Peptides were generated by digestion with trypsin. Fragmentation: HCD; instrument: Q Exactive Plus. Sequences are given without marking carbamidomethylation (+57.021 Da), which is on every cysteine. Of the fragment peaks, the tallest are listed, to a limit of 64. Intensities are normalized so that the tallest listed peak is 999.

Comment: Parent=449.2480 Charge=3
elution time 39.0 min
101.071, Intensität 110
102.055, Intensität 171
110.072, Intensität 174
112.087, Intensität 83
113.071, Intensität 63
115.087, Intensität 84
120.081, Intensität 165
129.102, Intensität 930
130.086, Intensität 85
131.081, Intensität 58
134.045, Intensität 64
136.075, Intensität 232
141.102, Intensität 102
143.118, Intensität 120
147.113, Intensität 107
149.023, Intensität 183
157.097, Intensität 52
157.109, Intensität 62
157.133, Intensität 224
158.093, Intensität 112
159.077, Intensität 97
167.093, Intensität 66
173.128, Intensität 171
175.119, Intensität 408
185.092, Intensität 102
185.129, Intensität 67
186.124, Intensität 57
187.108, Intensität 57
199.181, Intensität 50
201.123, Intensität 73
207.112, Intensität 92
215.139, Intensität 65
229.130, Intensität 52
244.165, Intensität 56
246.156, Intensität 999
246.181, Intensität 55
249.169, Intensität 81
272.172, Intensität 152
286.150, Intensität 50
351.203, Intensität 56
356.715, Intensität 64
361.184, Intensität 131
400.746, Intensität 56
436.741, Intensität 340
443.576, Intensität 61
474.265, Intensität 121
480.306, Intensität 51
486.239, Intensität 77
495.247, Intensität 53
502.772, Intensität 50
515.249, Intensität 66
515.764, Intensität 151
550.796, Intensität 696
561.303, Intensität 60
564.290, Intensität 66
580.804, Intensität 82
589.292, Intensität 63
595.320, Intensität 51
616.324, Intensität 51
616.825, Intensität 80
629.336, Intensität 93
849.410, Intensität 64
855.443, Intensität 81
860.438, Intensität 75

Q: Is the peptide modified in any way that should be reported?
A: No.

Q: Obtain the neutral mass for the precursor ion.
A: 1344.722 Da. Working: subtract the proton mass 1.00728 from the m/z, then multiply by 3.

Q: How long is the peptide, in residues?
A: Length: 11 residues.

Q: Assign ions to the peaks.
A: imm R-NH3 at 112.09; imm Y at 136.08; y1-H2O at 157.11; a2 at 157.13; y1-NH3 at 158.09; y1 at 175.12; b2 at 185.13; y2-NH3 at 229.13; y2 at 246.16; b4++ at 249.17; y3 at 361.18; b7++ at 436.74; p-NH3+++ at 443.58; y4 at 474.27; b4-NH3 at 480.31; b9++ at 550.80; y5 at 589.29; y10-NH3++ at 629.34; y7 at 849.41; b7-NH3 at 855.44

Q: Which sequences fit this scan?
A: ALRRPYDLDAR (0.99)

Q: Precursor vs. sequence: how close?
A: m/z calculated: 449.2494. Resulting error: -3.0 ppm.

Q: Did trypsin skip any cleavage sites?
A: Total missed: 1 (after R3).

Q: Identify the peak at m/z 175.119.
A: At m/z 175.119 the ion is y1, which denotes the last residue (R), charge 1+.

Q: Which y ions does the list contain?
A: y1, y2, y3, y4, y5 and y7.